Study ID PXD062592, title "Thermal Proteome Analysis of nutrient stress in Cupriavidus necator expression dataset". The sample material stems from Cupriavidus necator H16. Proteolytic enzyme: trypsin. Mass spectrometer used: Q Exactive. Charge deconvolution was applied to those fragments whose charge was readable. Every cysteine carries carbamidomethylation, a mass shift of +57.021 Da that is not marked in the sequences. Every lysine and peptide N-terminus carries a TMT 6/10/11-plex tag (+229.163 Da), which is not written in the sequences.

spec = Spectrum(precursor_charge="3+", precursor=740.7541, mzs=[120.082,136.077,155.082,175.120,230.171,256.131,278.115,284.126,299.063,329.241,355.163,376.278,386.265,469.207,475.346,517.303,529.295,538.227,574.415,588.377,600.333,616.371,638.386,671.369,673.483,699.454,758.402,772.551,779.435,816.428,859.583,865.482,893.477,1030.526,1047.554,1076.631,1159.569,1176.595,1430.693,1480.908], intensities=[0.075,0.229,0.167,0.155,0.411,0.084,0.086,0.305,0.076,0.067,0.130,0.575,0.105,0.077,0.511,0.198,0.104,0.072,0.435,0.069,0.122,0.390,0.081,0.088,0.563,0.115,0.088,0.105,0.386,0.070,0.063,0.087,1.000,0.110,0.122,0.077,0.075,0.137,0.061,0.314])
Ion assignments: [(376.278, "y1 +K"), (475.346, "y2 +V"), (574.415, "y3 +V"), (673.483, "y4 +V"), (772.551, "y5 +V"), (859.583, "y6 +S"), (329.241, "b1 +V"), (386.265, "b2 +G"), (517.303, "b3 +M"), (616.371, "b4 +V"), (779.435, "b5 +Y"), (893.477, "b6 +N"), (1047.554, "b8 +PG"), (1176.595, "b9 +E"), (1030.526, "b8-NH3"), (1159.569, "b9-NH3"), (1430.693, "b12-H2O"), (588.377, "a4"), (865.482, "a6"), (155.082, "int. PG"), (278.115, "int. YN"), (284.126, "int. PGE"), (355.163, "int. PGEA"), (469.207, "int. PGEAN"), (136.077, "immonium Y"), (230.171, "cleaved tag")]
Top hit: VGMVYNPGEANSVVVVK [0.99]
Molecular formula: C94[13C]8H168N22[15N]2O28S; Error: +0.7 ppm; Cleavages seen: 14 of 16; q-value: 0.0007; From protein: ABC transporter substrate-binding protein (H16_A1399, Q0KBT6); Protein positions: 165-181; Organism: Cupriavidus necator; Order not shown by the fragments: P7-G8, A10-N11